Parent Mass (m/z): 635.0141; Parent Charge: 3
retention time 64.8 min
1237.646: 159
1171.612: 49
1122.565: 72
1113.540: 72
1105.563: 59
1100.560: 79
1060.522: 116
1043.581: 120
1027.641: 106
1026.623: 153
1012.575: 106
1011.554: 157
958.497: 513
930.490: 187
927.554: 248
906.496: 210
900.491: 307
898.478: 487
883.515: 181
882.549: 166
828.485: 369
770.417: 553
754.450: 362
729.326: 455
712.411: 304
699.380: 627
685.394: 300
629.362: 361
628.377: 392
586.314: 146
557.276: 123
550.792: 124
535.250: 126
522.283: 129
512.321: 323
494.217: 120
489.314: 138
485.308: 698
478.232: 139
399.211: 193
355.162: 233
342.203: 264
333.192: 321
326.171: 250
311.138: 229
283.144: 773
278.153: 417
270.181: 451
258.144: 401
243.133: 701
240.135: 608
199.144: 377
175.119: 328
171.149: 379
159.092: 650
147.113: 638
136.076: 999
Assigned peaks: 699.38 y6, 770.42 y7, 270.18 b3, 171.15 a2, 199.14 b2, 175.12 y1, 1237.65 y11, 1011.55 y9
Likeliest peptide: VVAAPVEPEQLAGPELQR
Certainty: probable
Mods: none
Formula: C84H139N23O27
Explained intensity: 17%
Protein: Peptide deformylase, mitochondrial (Pdf, S4R2K0)
Location: 65-82
Taxon: Mus musculus
Likely interfering peptide: LRIEIEKLQWLHQQELAEMK, charge 4, m/z 634.60; its peaks: 147.11 y1, 278.15 y2, 478.23 y4, 512.32 b4, 754.45 b6, 1113.54 y9

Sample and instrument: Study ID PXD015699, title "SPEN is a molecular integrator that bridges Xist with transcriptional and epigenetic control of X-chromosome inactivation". Organism of origin: Mus musculus. Recorded for this sample: material: nuclear extract; extract: GFP-trap immunoprecipitate. Proteins were proteolysed with trypsin. Fragmentation was carried out by HCD, with Q Exactive HF-X as the instrument.